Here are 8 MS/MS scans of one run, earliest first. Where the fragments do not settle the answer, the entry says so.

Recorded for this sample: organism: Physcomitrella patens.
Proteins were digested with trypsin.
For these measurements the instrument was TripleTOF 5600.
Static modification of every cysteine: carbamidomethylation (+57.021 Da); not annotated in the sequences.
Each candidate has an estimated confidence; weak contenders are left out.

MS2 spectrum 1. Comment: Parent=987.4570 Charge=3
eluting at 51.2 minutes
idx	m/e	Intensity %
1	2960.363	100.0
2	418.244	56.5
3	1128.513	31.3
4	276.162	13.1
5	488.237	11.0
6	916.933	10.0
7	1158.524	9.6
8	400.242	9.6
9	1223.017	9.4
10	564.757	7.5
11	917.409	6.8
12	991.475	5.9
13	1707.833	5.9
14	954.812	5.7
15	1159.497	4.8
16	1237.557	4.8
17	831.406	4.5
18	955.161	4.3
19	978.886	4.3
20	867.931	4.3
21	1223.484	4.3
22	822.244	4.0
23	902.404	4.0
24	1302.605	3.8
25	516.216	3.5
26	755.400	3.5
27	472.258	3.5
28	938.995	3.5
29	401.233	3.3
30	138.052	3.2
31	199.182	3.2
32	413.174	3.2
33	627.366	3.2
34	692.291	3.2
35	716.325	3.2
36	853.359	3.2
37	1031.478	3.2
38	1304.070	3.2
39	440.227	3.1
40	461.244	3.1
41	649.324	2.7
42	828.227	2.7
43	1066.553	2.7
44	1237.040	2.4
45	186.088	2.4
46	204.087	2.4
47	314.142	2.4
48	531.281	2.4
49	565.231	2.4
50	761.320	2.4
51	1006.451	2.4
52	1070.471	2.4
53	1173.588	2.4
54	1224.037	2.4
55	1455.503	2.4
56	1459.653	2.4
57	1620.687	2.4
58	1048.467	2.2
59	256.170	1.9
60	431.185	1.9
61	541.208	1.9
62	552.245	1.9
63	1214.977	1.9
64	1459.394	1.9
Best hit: LLEGTIQGS(ph)PGREEGEVPEADIDPDTR
Assignment confidence: 90%
Also possible: none
Fragment assignments:
mz,ion
199.18,a2
276.16,y2
488.24,y4
564.76,y10++
627.37,b6
867.93,b17-H3PO4++
902.40,y8
916.93,b17++
954.81,p-H3PO4+++
991.48,y18++
1031.48,y9
1128.51,y10
1224.04,y22++
1237.04,b23++

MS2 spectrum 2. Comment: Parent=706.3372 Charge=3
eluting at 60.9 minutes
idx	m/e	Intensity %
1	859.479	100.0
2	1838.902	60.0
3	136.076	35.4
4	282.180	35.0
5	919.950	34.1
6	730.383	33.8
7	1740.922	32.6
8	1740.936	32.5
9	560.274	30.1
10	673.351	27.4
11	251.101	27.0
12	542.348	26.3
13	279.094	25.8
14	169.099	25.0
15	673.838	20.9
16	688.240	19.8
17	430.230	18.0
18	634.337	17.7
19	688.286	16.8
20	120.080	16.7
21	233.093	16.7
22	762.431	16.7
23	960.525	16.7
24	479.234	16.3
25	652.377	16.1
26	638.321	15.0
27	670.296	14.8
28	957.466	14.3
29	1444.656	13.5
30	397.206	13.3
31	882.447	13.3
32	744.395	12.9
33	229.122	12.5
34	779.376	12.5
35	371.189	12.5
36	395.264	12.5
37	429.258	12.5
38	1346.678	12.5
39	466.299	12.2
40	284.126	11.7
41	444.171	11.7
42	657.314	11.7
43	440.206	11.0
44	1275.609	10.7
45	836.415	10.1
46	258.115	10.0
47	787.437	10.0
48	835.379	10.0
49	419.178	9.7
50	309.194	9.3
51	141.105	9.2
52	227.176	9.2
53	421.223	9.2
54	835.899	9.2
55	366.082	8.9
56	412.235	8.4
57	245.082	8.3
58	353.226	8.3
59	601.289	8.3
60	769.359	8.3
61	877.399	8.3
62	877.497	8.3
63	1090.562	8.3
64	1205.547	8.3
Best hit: YDPALLAADETPGYLGS(ph)RK
Assignment confidence: 99%
Also possible: none
Fragment assignments:
mz,ion
136.08,immonium Y
169.10,internal-PA
227.18,internal-LL
251.10,a2
279.09,b2
282.18,internal-PAL
284.13,internal-DPA
395.26,internal-PALL
397.21,internal-DPAL
429.26,y4-H3PO4
479.23,y8++
542.35,y5-H3PO4
560.27,b5
638.32,y12-H3PO4++
673.35,b6
673.84,y13-H3PO4++
730.38,y14-H3PO4++
744.40,b7
762.43,y7-H3PO4
779.38,y14++
835.90,y15++
859.48,y8-H3PO4
919.95,y17++
957.47,y8
960.53,y9-H3PO4
1275.61,y12-H3PO4
1346.68,y13-H3PO4
1444.66,y13
1740.92,y17-H3PO4
1838.90,y17

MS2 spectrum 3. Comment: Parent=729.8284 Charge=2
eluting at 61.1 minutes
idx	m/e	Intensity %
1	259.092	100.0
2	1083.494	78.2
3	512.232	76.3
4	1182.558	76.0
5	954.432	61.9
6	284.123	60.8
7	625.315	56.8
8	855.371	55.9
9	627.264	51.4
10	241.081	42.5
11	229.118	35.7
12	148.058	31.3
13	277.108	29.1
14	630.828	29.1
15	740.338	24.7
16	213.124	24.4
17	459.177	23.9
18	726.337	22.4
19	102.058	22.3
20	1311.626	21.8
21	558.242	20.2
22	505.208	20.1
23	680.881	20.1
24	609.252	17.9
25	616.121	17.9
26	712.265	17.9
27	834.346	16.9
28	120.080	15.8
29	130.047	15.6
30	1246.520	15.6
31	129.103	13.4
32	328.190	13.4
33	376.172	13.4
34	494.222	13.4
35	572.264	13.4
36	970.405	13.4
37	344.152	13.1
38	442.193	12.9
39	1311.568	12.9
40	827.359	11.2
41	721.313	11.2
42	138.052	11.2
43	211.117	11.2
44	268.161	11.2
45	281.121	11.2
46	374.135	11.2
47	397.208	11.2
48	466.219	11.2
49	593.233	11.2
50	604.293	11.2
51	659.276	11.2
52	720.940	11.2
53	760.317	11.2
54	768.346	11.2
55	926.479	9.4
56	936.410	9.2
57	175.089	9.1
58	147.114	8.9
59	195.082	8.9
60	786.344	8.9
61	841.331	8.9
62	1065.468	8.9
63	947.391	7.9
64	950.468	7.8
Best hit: IDPADLDDVEVEE
Assignment confidence: 99%
Also possible: none
Fragment assignments:
mz,ion
148.06,y1
229.12,b2
259.09,y2-H2O
277.11,y2
284.12,internal-DPA
376.17,y3
397.21,b4
494.22,b5-H2O
505.21,y4
512.23,b5
604.29,y5
625.32,b6
627.26,internal-PADLDD
721.31,p-NH3++
740.34,b7
834.35,y7
855.37,b8
954.43,b9
1065.47,b10-H2O
1083.49,b10
1182.56,b11

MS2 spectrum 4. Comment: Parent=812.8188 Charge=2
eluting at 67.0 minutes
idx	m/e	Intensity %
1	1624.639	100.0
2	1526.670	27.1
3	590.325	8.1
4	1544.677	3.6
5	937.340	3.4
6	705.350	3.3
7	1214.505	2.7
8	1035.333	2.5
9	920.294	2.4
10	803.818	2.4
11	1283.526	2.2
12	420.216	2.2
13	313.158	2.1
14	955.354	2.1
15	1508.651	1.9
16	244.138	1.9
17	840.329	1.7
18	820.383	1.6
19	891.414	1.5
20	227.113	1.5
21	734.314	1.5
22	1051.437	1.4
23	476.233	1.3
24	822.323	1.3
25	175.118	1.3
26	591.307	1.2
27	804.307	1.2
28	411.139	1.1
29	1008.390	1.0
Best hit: SRS(ph)YCADDAVGTSR
Assignment confidence: 90%
Also possible: none
Fragment assignments:
mz,ion
175.12,y1
227.11,b2-NH3
244.14,b2
313.16,b3-H3PO4
411.14,b3
420.22,y4
476.23,b4-H3PO4
590.33,y6
705.35,y7
803.82,p-H2O++
804.31,p-NH3++
820.38,y8
822.32,b7-H3PO4
891.41,y9
920.29,b7
937.34,b8-H3PO4
1008.39,b9-H3PO4
1035.33,b8
1051.44,y10
1214.51,y11
1283.53,y12-H3PO4
1624.64,p

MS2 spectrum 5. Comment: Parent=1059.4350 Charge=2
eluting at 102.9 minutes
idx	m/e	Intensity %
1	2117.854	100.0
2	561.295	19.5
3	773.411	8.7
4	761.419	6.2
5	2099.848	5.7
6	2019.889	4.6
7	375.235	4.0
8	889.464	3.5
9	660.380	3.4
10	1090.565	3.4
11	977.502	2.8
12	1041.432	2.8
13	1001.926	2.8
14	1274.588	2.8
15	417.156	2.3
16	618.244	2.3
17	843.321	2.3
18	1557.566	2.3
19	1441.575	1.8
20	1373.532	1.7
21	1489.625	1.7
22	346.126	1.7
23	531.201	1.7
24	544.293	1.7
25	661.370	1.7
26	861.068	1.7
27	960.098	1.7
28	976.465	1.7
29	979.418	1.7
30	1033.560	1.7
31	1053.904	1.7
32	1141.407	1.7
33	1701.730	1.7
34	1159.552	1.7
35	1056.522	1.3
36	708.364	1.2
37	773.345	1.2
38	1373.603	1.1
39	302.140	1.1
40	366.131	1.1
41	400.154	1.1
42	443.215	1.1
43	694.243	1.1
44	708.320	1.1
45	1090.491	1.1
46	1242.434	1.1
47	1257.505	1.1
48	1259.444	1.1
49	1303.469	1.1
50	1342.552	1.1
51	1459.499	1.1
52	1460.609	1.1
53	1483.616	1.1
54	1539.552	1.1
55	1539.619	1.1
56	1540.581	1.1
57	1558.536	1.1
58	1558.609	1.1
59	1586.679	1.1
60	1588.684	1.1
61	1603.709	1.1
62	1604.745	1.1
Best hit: DTEANSQDS(ph)GGSGATVGESLR
Assignment confidence: 80%
Also possible: DTEANSQDSGGS(ph)GATVGESLR, probability 15%
Fragment assignments for the leading candidate:
mz,ion
346.13,b3
375.24,y3
417.16,b4
531.20,b5
561.30,y5
618.24,b6
660.38,y6
761.42,y7
843.32,b8-H2O
889.46,y9
1001.93,y20++
1090.57,y12
1159.55,y13-H3PO4
1274.59,y14-H3PO4
1483.62,y15-NH3
1539.55,b16-H2O
1557.57,b16
1603.71,y17-H3PO4
1701.73,y17

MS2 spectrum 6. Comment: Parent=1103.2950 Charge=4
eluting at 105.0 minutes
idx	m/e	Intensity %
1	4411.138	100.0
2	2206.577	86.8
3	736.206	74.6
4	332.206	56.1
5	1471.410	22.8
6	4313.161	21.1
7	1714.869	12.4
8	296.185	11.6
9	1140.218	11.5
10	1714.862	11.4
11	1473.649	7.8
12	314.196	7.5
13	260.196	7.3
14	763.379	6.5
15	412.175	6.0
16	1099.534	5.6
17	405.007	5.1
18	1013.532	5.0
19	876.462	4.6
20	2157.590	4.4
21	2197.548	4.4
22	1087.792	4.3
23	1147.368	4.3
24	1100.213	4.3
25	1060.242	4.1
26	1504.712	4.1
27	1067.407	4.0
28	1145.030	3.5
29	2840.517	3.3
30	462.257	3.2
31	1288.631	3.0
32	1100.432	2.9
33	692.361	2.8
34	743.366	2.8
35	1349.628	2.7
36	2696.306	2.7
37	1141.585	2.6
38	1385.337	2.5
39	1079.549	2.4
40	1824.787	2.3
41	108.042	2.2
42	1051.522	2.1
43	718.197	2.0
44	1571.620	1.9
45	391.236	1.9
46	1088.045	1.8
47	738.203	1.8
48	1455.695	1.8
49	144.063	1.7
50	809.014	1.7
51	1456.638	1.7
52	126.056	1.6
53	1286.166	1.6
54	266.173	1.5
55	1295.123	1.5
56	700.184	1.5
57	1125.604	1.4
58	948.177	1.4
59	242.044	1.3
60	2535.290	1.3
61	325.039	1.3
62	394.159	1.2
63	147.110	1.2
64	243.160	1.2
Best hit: NASTGETM(ox)ETPLRS(ph)PRPVPSTPPPVPISEFQHLATESDLK
Assignment confidence: 30%
Also possible: NASTGETM(ox)ET(ph)PLRSPRPVPSTPPPVPISEFQHLATESDLK, probability 25%; NAS(ph)TGETM(ox)ETPLRSPRPVPSTPPPVPISEFQHLATESDLK, probability 15%; NAST(ph)GETM(ox)ETPLRSPRPVPSTPPPVPISEFQHLATESDLK, probability 5%; anything else, probability 25%
Fragment assignments for the leading candidate:
mz,ion
147.11,y1
260.20,y2
462.26,y4
763.38,y7
876.46,y8
1013.53,y9
1141.59,y10
1145.03,b21-NH3++
1288.63,y11
1473.65,b14-H3PO4
1504.71,y13
1571.62,b14
1714.86,y15
1824.79,b16
2696.31,b25

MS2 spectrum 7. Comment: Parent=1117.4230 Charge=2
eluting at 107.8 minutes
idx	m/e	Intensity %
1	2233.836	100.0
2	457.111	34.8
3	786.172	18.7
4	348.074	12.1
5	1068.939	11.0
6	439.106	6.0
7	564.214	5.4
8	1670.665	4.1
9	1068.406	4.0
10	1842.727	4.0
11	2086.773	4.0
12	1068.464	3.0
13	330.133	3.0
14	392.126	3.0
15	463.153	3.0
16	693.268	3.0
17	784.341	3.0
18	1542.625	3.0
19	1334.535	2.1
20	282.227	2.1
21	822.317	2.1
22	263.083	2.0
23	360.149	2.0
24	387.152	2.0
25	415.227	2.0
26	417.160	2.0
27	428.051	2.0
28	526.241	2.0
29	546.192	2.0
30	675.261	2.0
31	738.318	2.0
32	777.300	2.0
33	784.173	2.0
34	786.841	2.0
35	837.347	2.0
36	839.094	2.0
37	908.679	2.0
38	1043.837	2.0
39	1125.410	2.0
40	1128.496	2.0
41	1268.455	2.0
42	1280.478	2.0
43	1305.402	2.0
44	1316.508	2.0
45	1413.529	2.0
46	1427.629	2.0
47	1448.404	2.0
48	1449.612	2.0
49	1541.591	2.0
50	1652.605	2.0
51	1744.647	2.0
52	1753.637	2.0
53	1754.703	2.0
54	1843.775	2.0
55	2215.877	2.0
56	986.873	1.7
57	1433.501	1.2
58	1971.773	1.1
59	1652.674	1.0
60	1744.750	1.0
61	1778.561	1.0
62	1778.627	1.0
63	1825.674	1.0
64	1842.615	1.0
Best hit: LTEAEEES(ph)EKDAEETAEDE
Assignment confidence: 85%
Also possible: anything else, probability 15%
Fragment assignments:
mz,ion
263.08,y2
392.13,y3
526.24,b5-H2O
564.21,y5
693.27,y6
784.34,b7-H2O
786.84,b14-H3PO4++
837.35,b15-H3PO4++
1128.50,b10-H3PO4
1334.54,y12-H3PO4
1541.59,b13
1652.61,b14-H2O
1744.75,b16-H3PO4
1753.64,b15-H2O
1825.67,b16-NH3
1842.73,b16
1971.77,b17
2086.77,b18
2233.84,p

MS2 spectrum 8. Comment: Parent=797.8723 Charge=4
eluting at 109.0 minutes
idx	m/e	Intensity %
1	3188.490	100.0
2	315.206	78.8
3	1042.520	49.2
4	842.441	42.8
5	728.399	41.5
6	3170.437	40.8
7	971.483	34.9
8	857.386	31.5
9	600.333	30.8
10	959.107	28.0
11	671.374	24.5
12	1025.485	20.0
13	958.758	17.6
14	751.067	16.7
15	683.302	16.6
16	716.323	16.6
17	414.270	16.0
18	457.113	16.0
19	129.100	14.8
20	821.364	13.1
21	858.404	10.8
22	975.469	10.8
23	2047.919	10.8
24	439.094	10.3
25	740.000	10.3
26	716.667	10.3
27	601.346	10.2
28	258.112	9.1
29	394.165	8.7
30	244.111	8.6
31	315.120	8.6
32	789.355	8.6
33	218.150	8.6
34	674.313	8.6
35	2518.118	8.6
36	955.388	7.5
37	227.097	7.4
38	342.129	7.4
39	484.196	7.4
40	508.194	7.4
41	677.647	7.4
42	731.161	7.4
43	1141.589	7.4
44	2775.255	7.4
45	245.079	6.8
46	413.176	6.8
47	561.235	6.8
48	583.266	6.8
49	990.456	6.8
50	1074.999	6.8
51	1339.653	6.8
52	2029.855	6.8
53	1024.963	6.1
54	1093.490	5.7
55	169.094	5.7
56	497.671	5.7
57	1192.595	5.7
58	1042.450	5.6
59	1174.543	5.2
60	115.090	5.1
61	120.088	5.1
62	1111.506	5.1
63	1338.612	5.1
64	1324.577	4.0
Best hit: KDESEKAS(ph)PPTDAKPEDAAVAENGAADVPAK
Assignment confidence: 70%
Also possible: KDES(ph)EKASPPTDAKPEDAAVAENGAADVPAK, probability 20%
Fragment assignments for the leading candidate:
mz,ion
218.15,y2
245.08,internal-DE
258.11,internal-DAA
315.21,y3
342.13,internal-PED
414.27,y4
600.33,y6
671.37,y7
683.30,b19+++
716.32,b20+++
728.40,y8
740.00,b21+++
842.44,y9
857.39,b8-H3PO4
955.39,b8
958.76,b28+++
971.48,y10
975.47,b19-H3PO4++
1025.49,y11-NH3
1042.52,y11
1141.59,y12
1338.61,b13-H3PO4
2029.86,b19-H2O
2047.92,b19
2518.12,b24
2775.26,b27
3188.49,p